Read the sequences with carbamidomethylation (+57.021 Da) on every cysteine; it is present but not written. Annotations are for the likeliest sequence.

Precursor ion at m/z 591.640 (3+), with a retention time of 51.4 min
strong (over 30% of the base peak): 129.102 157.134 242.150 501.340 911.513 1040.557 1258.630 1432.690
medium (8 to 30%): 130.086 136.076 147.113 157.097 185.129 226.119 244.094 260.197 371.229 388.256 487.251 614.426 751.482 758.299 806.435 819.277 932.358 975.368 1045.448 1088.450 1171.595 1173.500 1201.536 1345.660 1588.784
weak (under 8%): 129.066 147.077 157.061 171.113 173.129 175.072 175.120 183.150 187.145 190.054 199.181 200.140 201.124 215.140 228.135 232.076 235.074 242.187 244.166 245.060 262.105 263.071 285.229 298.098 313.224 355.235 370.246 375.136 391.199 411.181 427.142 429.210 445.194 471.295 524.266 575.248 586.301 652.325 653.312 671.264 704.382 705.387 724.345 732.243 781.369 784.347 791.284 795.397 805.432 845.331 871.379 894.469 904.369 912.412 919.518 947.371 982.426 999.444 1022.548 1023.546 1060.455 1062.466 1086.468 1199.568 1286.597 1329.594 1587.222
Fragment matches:
| m/z | ion |
|---|---|
| 147.113 | y(1)+ |
| 260.197 | y(2)+ |
| 388.256 | y(3)+ |
| 501.340 | y(4)+ |
| 614.426 | y(5)+ |
| 751.482 | y(6)+ |
| 911.513 | y(7)+ |
| 1040.557 | y(8)+ |
| 1171.595 | y(9)+ |
| 586.301 | y(9)++ |
| 1258.630 | y(10)+ |
| 1345.660 | y(11)+ |
| 1432.690 | y(12)+ |
| 1588.784 | y(14)+ |
| 185.129 | b(2)+ |
| 242.150 | b(3)+ |
| 129.102 | y(1)-H2O+ |
| 130.086 | y(1)-NH3+ |
| 242.187 | y(2)-H2O+ |
| 370.246 | y(3)-H2O+ |
| 371.229 | y(3)-NH3+ |
| 1022.548 | y(8)-H2O+ |
| 157.134 | a(2)+ |
| 147.077 | internal SS-CO |
| 157.061 | internal SS-H2O |
| 157.097 | internal GV |
| 171.113 | internal IG |
| 175.072 | internal SS |
| 244.094 | internal SSS-H2O |
| 262.105 | internal SSS |
| 298.098 | internal CH |
| 355.235 | internal ILQ |
| 411.181 | internal CHI |
| 427.142 | internal ECH |
| 524.266 | internal CHIL |
| 1023.546 | y(8)-H2O+ M+1 |
Peptide: AIGVSSSMECHILQLK, 99%
Chemical formula: C75H129N21O24S2
Neutral mass: 1771.898 Da
Order not shown by the fragments: A1-I2

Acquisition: Peptides were produced with trypsin as the protease. The mass spectrometer was Q Exactive.